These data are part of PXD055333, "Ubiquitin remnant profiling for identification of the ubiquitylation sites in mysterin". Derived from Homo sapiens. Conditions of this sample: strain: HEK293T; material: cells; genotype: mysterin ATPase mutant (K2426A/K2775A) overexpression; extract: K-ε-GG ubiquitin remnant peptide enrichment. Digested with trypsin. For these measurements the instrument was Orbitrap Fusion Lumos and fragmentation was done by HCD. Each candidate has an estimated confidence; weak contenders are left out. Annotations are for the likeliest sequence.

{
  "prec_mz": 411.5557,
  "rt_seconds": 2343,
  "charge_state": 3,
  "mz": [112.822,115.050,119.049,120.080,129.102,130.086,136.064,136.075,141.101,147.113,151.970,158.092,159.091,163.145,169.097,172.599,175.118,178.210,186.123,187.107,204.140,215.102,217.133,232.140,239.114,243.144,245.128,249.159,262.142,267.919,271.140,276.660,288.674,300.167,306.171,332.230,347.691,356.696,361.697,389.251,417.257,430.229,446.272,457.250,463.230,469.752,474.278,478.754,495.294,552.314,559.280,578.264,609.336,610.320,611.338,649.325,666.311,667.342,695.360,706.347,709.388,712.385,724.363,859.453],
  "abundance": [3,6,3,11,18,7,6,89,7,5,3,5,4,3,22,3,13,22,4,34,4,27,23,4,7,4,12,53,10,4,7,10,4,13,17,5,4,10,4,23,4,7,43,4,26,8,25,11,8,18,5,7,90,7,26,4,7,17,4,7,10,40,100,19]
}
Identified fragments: y1 +R at 175.12 | y2 +K(gg) at 417.26 | y3 +G at 474.28 | y4 +H at 611.34 | y4^2+ at 306.17 | y5 +T at 712.39 | y5^2+ at 356.70 | y6 +F at 859.45 | y6^2+ at 430.23 | y7^2+ +P at 478.75 | y1-17 at 158.09 | y3-17 at 457.25 | y5-17 at 695.36 | y5-18^2+ at 347.69 | y7-18^2+ at 469.75 | a2 at 249.16 | F immonium at 120.08 | Y immonium at 136.08
Proposed peptide: YIPFTHGK(gg)R (0.99)
Modifications: a diglycine remnant of ubiquitin on K8
Formula: C57H85N17O14
Calculated monoisotopic mass: 1231.6462 Da
Share of listed intensity explained: 35%
Backbone bonds with an ion: 7 of 8
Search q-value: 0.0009
Measured neutral mass: 1231.645 Da
Stretches of unproven order: Y1-I2